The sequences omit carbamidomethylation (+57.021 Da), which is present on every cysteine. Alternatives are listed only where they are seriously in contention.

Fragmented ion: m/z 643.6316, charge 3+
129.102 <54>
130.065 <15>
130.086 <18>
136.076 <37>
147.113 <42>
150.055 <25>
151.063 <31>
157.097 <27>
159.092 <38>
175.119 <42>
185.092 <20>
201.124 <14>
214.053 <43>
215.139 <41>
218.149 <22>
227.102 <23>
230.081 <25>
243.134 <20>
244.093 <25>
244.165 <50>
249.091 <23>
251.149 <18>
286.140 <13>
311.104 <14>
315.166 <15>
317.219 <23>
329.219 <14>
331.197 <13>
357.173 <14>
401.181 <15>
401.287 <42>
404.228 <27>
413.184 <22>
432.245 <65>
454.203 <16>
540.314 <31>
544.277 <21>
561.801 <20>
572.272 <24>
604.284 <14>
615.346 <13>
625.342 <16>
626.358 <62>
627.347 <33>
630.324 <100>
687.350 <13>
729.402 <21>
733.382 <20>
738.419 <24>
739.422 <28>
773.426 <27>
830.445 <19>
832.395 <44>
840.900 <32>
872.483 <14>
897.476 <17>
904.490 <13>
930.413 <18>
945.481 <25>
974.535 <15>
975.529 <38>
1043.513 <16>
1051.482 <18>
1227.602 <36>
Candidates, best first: {"TM(ox)STQHPDNATVPEWAK": "99%"}
Modified residues: oxidation on M2
Backbone bonds with an ion: 8 of 16
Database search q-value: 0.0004
Order not shown by the fragments: T1-M2, S3-H6, P7-A10, P13-E14
Peak identities: y5 (630.324) | y1-18 (129.102) | y15-17^2 (832.395) | y1 (147.113) | W immonium (159.092) | y11 (1227.602) | y15^2 (840.900) | y3 (404.228) | b2 (249.091) | y2 (218.149) | int PEW (413.184) | y6 (729.402) | b2-64 (185.092) | y7 (830.445) | y1-17 (130.086) | int STQH (454.203) | y2-17 (201.124)

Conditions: Sample conditions: organism: Metallosphaera javensis and Candidatus Micrarchaeota ARM-1; material: whole cells; treatment: co-culture with symbiont ARM-1. Digestion: trypsin. Instrument and fragmentation method: Orbitrap Exploris 480, HCD.